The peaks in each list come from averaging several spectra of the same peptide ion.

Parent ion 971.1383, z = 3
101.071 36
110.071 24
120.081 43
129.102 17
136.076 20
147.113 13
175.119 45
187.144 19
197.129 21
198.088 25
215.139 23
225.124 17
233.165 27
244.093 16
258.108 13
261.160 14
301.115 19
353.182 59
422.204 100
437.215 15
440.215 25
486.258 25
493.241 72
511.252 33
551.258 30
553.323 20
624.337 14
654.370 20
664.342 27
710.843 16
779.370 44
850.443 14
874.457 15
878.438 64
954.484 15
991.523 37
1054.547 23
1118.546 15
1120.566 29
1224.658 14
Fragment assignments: 422.204 = b4-H2O; 493.241 = b5-H2O; 353.182 = b3; 175.119 = y1; 101.071 = Q immonium; 511.252 = b5; 551.258 = y9-NH3(2+); 486.258 = y8(2+); 440.215 = b4; 110.071 = H immonium; 1054.547 = y9-CH4SO; 197.129 = a2; 136.076 = Y immonium; 654.370 = y5; 553.323 = y4; 225.124 = b2; 244.093 = internal QD; 874.457 = y7; 1118.546 = y9; 954.484 = y8-NH3; 1224.658 = y11-CH4SO; 624.337 = b6
Best match: Q[Gln->pyro-Glu]LQSALVETAQNNQDAVM[Oxidation]PGYTHLQR (90%)
Chemical formula: C123H195N37O43S
Theoretical neutral mass: 2910.3930 Da
Explained intensity: 59%
Cleavages seen: 11 of 25
Protein match: Argininosuccinate lyase (argH, P11447)
Taxon: Escherichia coli
Residues the ladder does not order: Q1-L2, V7-V17, G20-Y21, H23-Q25

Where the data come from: The sample originates from Escherichia coli. Fragmentation was done with HCD.